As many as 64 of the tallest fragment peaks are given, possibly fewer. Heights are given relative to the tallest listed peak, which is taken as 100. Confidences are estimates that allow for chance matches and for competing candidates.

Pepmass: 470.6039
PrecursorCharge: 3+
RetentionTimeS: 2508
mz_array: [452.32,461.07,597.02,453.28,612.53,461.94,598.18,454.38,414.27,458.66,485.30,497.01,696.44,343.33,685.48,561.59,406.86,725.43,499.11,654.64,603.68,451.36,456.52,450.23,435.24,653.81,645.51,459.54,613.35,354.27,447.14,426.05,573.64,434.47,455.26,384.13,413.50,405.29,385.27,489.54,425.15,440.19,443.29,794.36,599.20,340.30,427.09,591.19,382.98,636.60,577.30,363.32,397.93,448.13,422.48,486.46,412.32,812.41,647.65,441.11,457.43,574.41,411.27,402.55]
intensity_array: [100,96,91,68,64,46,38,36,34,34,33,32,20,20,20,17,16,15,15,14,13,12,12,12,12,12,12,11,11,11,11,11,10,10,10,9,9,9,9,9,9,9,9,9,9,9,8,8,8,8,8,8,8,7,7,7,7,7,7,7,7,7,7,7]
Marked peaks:
* 414.27 = y4
* 485.30 = y5
* 685.48 = y7
* 343.33 = y7++
* 612.53 = y12++
* 725.43 = b7
* 363.32 = b7++
* 812.41 = b8
* 406.86 = b8++
* 597.02 = b12++
* 486.46 = y5 13C
Matches:
- GEAKPELSLAPVAK (confidence 98%)
Calculated mass: 1408.7926 Da
Error: -1.9 ppm
Share of listed intensity explained: 26%
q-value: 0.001

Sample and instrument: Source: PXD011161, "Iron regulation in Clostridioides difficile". Sample source (organism): Clostridioides difficile 050-P50-2011. The study examines how Clostridioides difficile adapts to iron limitation and what role the ferric uptake regulator Fur plays, using transcriptomics, proteomics and metabolomics. Wild type and a fur mutant were grown in minimal medium with low (0.2 µM) or high (15 µM) iron and harvested in exponential phase. For digestion, trypsin was used. Instrument: LTQ Orbitrap Elite (fragmentation by CID). Expect fragment mass errors of up to 0.5 m/z.